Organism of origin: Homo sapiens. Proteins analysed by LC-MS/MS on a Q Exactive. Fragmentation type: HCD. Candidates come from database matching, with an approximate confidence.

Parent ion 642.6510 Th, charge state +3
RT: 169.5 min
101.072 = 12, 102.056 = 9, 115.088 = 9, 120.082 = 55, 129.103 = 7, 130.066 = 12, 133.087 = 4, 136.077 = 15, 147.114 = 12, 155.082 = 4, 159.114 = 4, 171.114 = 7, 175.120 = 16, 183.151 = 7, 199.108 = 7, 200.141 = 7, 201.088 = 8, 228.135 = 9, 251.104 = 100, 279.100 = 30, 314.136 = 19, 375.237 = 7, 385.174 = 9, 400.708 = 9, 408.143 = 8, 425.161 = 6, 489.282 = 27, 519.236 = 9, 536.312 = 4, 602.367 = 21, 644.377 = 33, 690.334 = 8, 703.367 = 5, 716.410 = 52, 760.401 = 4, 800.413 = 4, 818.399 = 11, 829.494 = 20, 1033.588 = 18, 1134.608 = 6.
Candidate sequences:
1. DYEPTDATGFININSLR (very high, 99%)
Precursor error: +7.5 ppm; Protein match: Argininosuccinate synthase (ASS1, P00966); Position in protein: 382-398; Species: Homo sapiens; Residues the ladder does not order: D1-Y2, P4-T8, G9-F10, S15-L16
Fragment matches:
102.056 → imm(E)
120.082 → imm(F)
136.077 → imm(Y)
171.114 → internal-PT-CO
175.120 → y1
199.108 → internal-PT
200.141 → internal-IN-CO
228.135 → internal-IN
251.104 → a2
279.100 → b2
314.136 → internal-PTD
375.237 → y3
385.174 → internal-PTDA
408.143 → b3
489.282 → y4
602.367 → y5
716.410 → y6
829.494 → y7
1033.588 → y9